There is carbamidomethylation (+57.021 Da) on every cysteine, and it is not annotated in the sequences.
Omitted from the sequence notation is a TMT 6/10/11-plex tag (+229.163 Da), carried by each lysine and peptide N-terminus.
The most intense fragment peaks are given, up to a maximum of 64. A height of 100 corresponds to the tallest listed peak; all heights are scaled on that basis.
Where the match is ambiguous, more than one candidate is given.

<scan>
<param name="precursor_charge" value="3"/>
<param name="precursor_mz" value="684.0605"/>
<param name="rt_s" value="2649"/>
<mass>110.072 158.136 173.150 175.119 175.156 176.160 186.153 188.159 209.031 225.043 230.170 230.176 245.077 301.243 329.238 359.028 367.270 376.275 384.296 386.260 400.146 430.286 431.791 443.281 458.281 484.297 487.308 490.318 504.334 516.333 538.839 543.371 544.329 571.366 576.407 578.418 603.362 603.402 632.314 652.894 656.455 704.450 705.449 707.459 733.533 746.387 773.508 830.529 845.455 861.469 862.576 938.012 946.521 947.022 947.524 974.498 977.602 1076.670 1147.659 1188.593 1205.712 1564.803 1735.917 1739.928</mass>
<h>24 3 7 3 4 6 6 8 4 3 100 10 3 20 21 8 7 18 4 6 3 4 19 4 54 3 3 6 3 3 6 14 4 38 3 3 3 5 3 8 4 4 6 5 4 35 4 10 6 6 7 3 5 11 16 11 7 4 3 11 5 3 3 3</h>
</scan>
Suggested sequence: VGGTSDVEVN[Deamidated]EKK
ID confidence: secure
Modifications: deamidation on N10
Calculated mass: 2049.1562 Da
Precursor error: +1.7 ppm
Matched intensity: 50%
Backbone bonds with an ion: 11 of 12
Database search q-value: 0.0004
Species: Homo sapiens
Neutral mass: 2049.160 Da
Residues whose order the peaks leave open: S5-D6
Annotation: 230.170 whole tag; 746.387 b6; 329.238 b1; 301.243 a1; 431.791 y3++; 376.275 y1; 1188.593 b10; 974.498 b8; 652.894 y7++; 977.602 y4; 862.576 y3; 367.270 y2++; 386.260 b2; 538.839 y5++; 861.469 y12++; 845.455 b7; 1205.712 y6; 544.329 b4; 443.281 b3; 1076.670 y5; 733.533 y2; 516.333 a4; 603.362 y6++

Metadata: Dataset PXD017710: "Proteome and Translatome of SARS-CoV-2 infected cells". Organism: Homo sapiens. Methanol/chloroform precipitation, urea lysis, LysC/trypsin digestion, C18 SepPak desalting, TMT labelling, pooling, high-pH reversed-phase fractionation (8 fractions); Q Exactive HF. Sample details: run type: fraction series; material: cells; fraction: 3. Protease: trypsin. Fragment spectra were generated by HCD and measured on Q Exactive HF.